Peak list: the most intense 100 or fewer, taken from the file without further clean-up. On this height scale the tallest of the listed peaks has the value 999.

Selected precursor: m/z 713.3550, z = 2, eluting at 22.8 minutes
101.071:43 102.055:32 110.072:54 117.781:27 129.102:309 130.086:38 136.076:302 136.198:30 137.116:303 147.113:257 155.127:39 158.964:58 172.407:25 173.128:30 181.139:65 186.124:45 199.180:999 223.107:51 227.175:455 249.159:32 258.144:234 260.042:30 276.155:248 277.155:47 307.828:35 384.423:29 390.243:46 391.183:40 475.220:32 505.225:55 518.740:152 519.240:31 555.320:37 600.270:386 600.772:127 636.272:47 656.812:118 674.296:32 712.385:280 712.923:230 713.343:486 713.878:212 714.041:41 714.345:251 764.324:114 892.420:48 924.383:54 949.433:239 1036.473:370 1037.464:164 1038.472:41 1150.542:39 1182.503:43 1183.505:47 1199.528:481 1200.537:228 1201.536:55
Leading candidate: LIYSGKQMNDEK
Chance of being right: 0.99
Bond coverage: 11 of 11
Protein: Ubiquitin-like protein NEDD8 (NEDD8, Q15843)
Protein positions: 43-54
Organism: Homo sapiens
Annotation:
m/z 147.11: y1+
m/z 276.16: y2+
m/z 391.18: y3+
m/z 505.23: y4+
m/z 636.27: y5+
m/z 764.32: y6+
m/z 892.42: y7+
m/z 949.43: y8+
m/z 475.22: y8++
m/z 1036.47: y9+
m/z 518.74: y9++
m/z 1199.53: y10+
m/z 600.27: y10++
m/z 656.81: y11++
m/z 227.18: b2+
m/z 390.24: b3+
m/z 129.10: y1-H2O+
m/z 130.09: y1-NH3+
m/z 258.14: y2-H2O+
m/z 1182.50: y10-NH3+
m/z 199.18: a2+
m/z 186.12: GK internal
m/z 249.16: IY-CO internal
m/z 277.16: IY internal
m/z 101.07: imm Q
m/z 102.06: imm E
m/z 136.08: imm Y
m/z 519.24: y9++ isotope
m/z 600.77: y10++ isotope
m/z 1183.51: y10-NH3+ isotope
m/z 1200.54: y10+ isotope
m/z 1201.54: y10+ 2nd isotope

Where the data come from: The sample derives from Homo sapiens. Sample conditions: material: cell lysate; method: SILAC, Q Exactive; silac pair: MCF-10A vs MCF-7. Digestion of the proteins employed trypsin. MS2 fragmentation method: HCD.